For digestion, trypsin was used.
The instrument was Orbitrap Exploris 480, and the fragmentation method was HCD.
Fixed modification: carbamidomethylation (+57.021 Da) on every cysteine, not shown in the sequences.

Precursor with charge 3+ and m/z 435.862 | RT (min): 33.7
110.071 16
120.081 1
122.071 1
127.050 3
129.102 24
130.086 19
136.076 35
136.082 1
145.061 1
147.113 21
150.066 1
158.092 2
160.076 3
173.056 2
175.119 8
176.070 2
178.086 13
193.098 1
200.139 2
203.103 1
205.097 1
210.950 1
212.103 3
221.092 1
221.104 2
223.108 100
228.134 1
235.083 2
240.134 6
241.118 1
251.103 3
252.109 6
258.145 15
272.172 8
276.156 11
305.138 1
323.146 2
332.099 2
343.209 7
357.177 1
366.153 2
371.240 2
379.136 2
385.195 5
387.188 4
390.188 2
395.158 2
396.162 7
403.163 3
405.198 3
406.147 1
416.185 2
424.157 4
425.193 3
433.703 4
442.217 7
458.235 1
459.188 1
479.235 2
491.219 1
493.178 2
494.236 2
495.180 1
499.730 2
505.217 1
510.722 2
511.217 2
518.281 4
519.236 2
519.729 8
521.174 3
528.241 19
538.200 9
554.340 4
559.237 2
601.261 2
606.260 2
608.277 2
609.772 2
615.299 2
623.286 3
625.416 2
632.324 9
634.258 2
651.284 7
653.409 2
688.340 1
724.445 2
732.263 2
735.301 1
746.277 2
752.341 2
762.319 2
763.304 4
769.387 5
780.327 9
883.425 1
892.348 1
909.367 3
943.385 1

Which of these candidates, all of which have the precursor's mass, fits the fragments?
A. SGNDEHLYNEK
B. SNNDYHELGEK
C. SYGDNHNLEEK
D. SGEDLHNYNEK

SYGDNHNLEEK, labeled C. How many b and y ions match? 4 for A, 3 for B, 14 for C and 4 for D.

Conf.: 99%
Ions assigned: [(110.071, "Imm-H"), (129.102, "y1-H2O"), (130.086, "y1-NH3"), (136.076, "Imm-Y"), (145.061, "internal GD-CO"), (147.113, "y1"), (173.056, "internal GD"), (193.098, "internal YG-CO"), (200.139, "internal NL-CO"), (203.103, "y3 2+"), (221.092, "internal YG"), (223.108, "a2"), (228.134, "internal NL"), (251.103, "b2"), (252.109, "internal NH"), (258.145, "y2-H2O"), (276.156, "y2"), (357.177, "internal NLE"), (366.153, "internal NHN"), (385.195, "y6 2+"), (387.188, "y3-H2O"), (405.198, "y3"), (424.157, "internal GDNH"), (433.703, "y7-NH3 2+"), (442.217, "y7 2+"), (479.235, "internal NHNL"), (491.219, "y8-NH3 2+"), (494.236, "internal HNLE"), (499.730, "y8 2+"), (518.281, "y4"), (519.236, "y9-H2O 2+"), (519.729, "y9-NH3 2+"), (528.241, "y9 2+"), (601.261, "y10-NH3 2+"), (609.772, "y10 2+"), (615.299, "y5-NH3"), (632.324, "y5"), (769.387, "y6"), (883.425, "y7")]